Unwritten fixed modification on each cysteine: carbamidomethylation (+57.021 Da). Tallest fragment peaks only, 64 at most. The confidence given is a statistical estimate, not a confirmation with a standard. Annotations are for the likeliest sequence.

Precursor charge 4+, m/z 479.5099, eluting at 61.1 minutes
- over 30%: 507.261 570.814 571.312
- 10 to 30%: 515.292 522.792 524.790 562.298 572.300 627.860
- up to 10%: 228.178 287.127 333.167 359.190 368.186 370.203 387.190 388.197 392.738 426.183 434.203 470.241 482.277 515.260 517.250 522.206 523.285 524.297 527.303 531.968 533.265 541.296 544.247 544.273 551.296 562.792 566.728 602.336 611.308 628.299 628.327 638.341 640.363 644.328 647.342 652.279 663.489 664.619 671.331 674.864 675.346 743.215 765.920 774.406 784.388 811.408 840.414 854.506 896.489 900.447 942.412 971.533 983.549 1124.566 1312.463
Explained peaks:
* 368.186 = b5-H2O
* 392.738 = y6²⁺
* 470.241 = int. QIPM
* 515.260 = b6-H2O
* 515.292 = y4
* 522.792 = y8²⁺
* 533.265 = b6
* 562.298 = y9-H2O²⁺
* 562.792 = y9-NH3²⁺
* 571.312 = y9²⁺
* 627.860 = y10²⁺
* 774.406 = b8
* 896.489 = y7-NH3
* 1124.566 = y9-NH3
Best hit: VGGATFQIPMQ(deam)IRPDRK
Confidence in the match: 85%
Calculated monoisotopic mass: 1914.0146 Da; Precursor mass error: -2.1 ppm; Intensity explained: 38%; Source protein: Small ribosomal subunit protein uS7 (rpsG, A5FMY4); Position in protein: 82-98; Neutral mass: 1914.010 Da

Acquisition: Organism: Flavobacterium johnsoniae. Recorded for this sample: medium: CYE medium. Digested with trypsin. These spectra were measured on timsTOF Pro.